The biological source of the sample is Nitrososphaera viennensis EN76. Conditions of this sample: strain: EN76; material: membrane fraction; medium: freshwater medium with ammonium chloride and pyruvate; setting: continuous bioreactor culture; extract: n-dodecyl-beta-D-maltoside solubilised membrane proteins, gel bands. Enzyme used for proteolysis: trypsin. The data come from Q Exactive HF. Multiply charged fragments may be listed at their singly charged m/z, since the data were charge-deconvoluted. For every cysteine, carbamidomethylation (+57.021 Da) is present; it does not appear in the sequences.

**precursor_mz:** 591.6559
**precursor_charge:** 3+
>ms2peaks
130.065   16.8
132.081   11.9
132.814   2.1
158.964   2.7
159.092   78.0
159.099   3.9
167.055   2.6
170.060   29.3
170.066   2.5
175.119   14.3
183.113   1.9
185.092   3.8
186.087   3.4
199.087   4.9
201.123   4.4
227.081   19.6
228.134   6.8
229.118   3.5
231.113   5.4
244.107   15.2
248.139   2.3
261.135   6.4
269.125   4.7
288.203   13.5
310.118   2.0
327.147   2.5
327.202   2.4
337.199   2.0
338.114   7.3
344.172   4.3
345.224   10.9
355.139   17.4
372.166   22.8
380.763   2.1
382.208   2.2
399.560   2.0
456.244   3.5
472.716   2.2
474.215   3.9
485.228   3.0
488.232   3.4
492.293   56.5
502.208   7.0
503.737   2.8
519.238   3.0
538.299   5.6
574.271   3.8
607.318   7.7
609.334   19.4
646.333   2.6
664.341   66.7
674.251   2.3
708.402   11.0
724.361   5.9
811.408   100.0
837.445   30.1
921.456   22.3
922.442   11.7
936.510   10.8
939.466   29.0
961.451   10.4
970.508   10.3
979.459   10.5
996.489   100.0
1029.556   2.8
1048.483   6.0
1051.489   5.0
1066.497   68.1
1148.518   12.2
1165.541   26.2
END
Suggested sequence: VQVEPGNIVEVASYIR, probability 90%
Modifications: none
Formula: C79H129N21O25
Calculated monoisotopic mass: 1771.9468 Da
Precursor error: -0.6 ppm
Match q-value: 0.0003
Residues the ladder does not order: V1-Q2, P5-N7, S13-Y14
Assignments:
175.119 y1
228.134 b2
288.203 y2
327.202 b3
456.244 b4
538.299 y4
609.334 y5
708.402 y6
724.361 b7
837.445 b8
936.510 b9